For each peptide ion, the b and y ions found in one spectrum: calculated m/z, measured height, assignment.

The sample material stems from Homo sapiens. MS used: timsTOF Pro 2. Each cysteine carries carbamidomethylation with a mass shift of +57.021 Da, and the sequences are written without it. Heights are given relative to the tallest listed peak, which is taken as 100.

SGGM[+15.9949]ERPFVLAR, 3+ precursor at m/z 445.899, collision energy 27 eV
351.719	36	y6^2+
359.240	62	y3
429.769	85	y7^2+
458.309	52	y4
494.290	43	y8^2+
596.319	16	y10^2+
605.377	64	y5
624.830	100	y11^2+
634.261	62	b6
702.430	92	y6
878.383	59	b8

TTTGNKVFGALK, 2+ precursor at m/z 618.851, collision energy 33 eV
535.324	100	y5
634.392	44	y6
849.446	92	b8
876.530	96	y8
1034.599	88	y10

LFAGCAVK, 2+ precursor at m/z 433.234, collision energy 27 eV
261.160	49	b2
332.197	33	b3
549.249	9	b5
605.308	96	y6
752.376	100	y7

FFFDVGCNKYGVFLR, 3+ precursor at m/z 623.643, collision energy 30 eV
295.144	73	b2
435.271	24	y3
498.785	55	y8^2+
557.239	13	b4
591.361	69	y5
607.311	100	y10^2+
656.845	37	y11^2+
714.359	25	y12^2+
754.425	53	y6
787.893	25	y13^2+
861.427	27	y14^2+
996.562	48	y8
1213.615	39	y10
1312.683	51	y11

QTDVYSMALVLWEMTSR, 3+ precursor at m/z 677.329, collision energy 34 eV
345.140	26	b3
444.209	84	b4
494.239	100	y4
607.272	20	b5
623.282	24	y5
809.361	74	y6
896.382	50	b8
922.445	58	y7
1021.514	48	y8

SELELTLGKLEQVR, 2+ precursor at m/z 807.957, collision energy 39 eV
274.187	39	y2
330.166	79	b3
402.246	26	y3
459.209	89	b4
531.289	54	y4
572.293	67	b5
644.373	30	y5
673.340	100	b6
772.468	13	y6
786.424	12	b7
829.489	86	y7
942.573	70	y8
1043.621	75	y9
1084.625	40	b10
1156.705	12	y10
1213.667	43	b11
1285.747	43	y11
1341.726	14	b12
1398.832	26	y12